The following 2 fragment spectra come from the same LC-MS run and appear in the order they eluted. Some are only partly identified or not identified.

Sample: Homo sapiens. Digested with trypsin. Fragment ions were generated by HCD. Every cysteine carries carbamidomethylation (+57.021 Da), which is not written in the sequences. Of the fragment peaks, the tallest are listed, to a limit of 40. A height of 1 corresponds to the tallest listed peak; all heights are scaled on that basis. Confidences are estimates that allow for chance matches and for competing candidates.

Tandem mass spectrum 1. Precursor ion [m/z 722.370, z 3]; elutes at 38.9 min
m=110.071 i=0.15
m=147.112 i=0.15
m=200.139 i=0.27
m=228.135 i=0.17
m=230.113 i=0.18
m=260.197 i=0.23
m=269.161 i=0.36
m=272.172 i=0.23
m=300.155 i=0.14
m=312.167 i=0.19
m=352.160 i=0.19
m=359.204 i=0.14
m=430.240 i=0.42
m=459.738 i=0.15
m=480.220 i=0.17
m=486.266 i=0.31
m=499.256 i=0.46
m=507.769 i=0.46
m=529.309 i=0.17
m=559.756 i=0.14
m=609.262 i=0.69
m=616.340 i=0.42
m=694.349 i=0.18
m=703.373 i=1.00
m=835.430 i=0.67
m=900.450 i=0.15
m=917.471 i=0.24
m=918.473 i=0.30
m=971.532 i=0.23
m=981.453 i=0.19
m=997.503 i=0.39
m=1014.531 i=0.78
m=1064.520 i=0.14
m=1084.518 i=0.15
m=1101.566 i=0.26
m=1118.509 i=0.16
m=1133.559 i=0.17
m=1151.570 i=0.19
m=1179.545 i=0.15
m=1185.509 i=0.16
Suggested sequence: VDHGAEIITQSPGR[+0.9840]SSVASPR - 99%
Cleavages seen: 13 of 20
Fragment annotation: Imm-H (110.071); int. TQ (230.113); y2 (272.172); int. PGR[+0.9840] (312.167); b3 (352.160); y3 (359.204); y4 (430.240); b9-H2O^2 (459.738); b5 (480.220); y10-NH3^2 (499.256); y10^2 (507.769); y5 (529.309); b6 (609.262); y6 (616.340); y7 (703.373); b8 (835.430); y9-NH3 (900.450); y9 (917.471); b9-H2O (918.473); y10-NH3 (997.503); y10 (1014.531); y11 (1101.566); b11-H2O (1133.559); b11 (1151.570)

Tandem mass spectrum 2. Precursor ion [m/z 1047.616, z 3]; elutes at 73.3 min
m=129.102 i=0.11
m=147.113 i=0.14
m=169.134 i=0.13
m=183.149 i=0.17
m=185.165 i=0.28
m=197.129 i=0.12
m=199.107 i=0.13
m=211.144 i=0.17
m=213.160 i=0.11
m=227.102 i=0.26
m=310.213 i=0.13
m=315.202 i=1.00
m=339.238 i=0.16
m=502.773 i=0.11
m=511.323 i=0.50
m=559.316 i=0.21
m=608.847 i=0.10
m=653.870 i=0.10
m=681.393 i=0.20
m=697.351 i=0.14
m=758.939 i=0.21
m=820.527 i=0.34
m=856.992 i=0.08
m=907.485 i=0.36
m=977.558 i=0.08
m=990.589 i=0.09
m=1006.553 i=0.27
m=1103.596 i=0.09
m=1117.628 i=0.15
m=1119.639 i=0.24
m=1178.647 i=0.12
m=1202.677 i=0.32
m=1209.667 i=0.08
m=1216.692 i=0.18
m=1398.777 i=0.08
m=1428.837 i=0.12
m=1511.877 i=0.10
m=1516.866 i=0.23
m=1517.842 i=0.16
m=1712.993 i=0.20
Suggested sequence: IVPEPLKN[+0.9840]QVPIVPVPLKDQDPLVPVPAK - 55%; else IVPEPLKNQ[+0.9840]VPIVPVPLKDQDPLVPVPAK - 35%
Too few site-determining ions to place the modification firmly.
Fragment annotation for the leading candidate: y1-H2O (129.102); y1 (147.113); int. VP-CO (169.134); int. PL-CO (183.149); a2 (185.165); int. VP (197.129); int. PE-CO (199.107); int. PL (211.144); b2 (213.160); int. PE (227.102); b3 (310.213); y3 (315.202); int. PLK (339.238); y5 (511.323); b11^2 (608.847); y12^2 (653.870); int. PLKN[+0.9840]QV (681.393); int. PLKDQD (697.351); y14^2 (758.939); y8 (820.527); y16^2 (856.992); b10 (1119.639); y11 (1178.647); b11 (1216.692); b13 (1428.837); y14 (1516.866); y16 (1712.993)